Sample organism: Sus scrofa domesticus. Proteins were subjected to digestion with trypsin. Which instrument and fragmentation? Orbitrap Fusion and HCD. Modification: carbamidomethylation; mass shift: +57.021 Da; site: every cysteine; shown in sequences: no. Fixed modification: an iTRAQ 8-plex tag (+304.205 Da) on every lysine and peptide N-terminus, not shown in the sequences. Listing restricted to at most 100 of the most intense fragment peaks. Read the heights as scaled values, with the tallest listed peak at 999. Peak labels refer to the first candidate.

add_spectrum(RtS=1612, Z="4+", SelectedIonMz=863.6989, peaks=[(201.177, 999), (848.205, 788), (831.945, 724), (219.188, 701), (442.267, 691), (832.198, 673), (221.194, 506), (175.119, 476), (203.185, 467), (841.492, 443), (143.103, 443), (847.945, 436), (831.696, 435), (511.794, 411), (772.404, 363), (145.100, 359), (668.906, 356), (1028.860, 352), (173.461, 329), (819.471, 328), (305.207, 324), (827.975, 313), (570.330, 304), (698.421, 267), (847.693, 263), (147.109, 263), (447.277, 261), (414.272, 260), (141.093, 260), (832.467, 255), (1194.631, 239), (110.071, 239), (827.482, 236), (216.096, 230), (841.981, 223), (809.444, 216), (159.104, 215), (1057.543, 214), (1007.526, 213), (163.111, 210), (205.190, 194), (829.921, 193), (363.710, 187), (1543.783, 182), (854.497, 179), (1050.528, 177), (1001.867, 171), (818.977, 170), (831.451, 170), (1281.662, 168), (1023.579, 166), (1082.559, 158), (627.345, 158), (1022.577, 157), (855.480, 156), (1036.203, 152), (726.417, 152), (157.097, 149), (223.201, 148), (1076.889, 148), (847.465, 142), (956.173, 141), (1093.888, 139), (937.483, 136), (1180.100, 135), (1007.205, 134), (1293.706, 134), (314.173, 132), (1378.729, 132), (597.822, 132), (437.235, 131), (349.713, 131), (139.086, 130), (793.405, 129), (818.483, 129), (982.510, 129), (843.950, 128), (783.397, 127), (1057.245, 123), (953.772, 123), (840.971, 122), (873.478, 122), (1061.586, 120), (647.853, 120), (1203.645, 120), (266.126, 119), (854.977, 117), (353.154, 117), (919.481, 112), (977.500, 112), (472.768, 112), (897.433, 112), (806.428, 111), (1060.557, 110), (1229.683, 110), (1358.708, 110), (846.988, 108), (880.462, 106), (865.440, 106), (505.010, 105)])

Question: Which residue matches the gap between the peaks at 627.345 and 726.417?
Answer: Observed 99.072, residue mass 99.068, matched to valine (V).

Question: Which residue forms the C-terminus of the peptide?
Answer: The residue is arginine (R).

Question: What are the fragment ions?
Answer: y1 +R at 175.12, y5++ at 447.28, y6 +E at 1022.58, y6++ at 511.79, y8 +GD at 1194.63, y8++ at 597.82, y9 +V at 1293.71, y11 +SY at 1543.78, y11++ at 772.40, y12++ +D at 829.92, b1 +H at 442.27, b2 +Q at 570.33, b3 +G at 627.35, b4 +V at 726.42, b4++ at 363.71, b5++ +M[Oxidation] at 437.24, y18-NH3++ at 1281.66, a1 at 414.27, a4 at 698.42, p-CH4SO++++ at 847.69, immonium H at 110.07, p-CH4SO++++ isotope at 847.95, y6 isotope at 1023.58

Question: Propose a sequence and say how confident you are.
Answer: HQGVM[Oxidation]VGM[Oxidation]GQKDSYVGDEAQSKR - very high, 99%